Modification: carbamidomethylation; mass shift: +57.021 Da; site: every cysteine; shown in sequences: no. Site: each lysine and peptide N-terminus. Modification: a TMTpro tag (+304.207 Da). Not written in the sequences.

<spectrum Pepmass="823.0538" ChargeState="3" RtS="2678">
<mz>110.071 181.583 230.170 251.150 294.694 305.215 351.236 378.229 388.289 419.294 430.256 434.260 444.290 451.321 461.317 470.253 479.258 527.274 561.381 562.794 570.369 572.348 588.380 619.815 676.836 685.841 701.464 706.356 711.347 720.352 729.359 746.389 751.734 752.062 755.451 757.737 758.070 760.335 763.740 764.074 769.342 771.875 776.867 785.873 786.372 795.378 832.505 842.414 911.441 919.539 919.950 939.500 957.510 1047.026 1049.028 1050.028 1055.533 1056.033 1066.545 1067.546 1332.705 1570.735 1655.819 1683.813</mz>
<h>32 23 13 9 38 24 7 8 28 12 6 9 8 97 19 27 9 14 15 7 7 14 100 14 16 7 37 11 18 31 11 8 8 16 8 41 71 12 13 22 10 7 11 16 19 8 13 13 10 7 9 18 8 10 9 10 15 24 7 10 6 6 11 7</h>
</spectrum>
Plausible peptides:
1) RQPS[Phospho]SDNANNS[Phospho]MIHK | highly likely
2) RQPS[Phospho]S[Phospho]DNANNSMIHK | less likely
3) RQPSS[Phospho]DNANNS[Phospho]MIHK | less likely
Mods: phosphorylation on S4 and phosphorylation on S11
Share of listed intensity explained: 40%
Bond coverage: 5 of 14
Assignments for the leading candidate: 588.380 [y2]; 451.321 [y1]; 294.694 [y2(2+)]; 701.464 [y3]; 110.071 [imm(H)]; 305.215 [tag ion]; 461.317 [b1]; 561.381 [a2]; 572.348 [b2-NH3]; 832.505 [y4]; 769.342 [b11-H3PO4(2+)]; 479.258 [b6-H3PO4(2+)]; 378.229 [b4-H3PO4(2+)]; 957.510 [b6-H3PO4]; 755.451 [b4-H3PO4]; 570.369 [y2-H2O]; 351.236 [y3(2+)]; 685.841 [b10-H3PO4(2+)]

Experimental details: The biological source of the sample is Plasmodium falciparum 3D7. The study examines how stimulation loop phosphorylation (T695) and cGMP binding regulate the Plasmodium falciparum cGMP-dependent protein kinase PKG during egress. Schizonts from a PKG-GFP control line and rapamycin-treated T695A and T695E mutant lines were synchronised with compound 2, released for 15 minutes, and profiled by TMTpro 18-plex phosphoproteomics. All conditions are mixed in each run. Conditions of this sample: strain: 3D7; material: schizonts; treatment: compound 2 for 2 h then washout for 15 min; extract: phosphopeptides (SMOAC TiO2 and Fe-NTA), high pH reversed-phase fraction; tmt mix: PKG-GFP control, pkg T695A and pkg T695E lines (rapamycin treated), 3 biological x 2 technical replicates; fraction: 4. The proteins were cleaved with trypsin. Acquisition: HCD on Orbitrap Eclipse.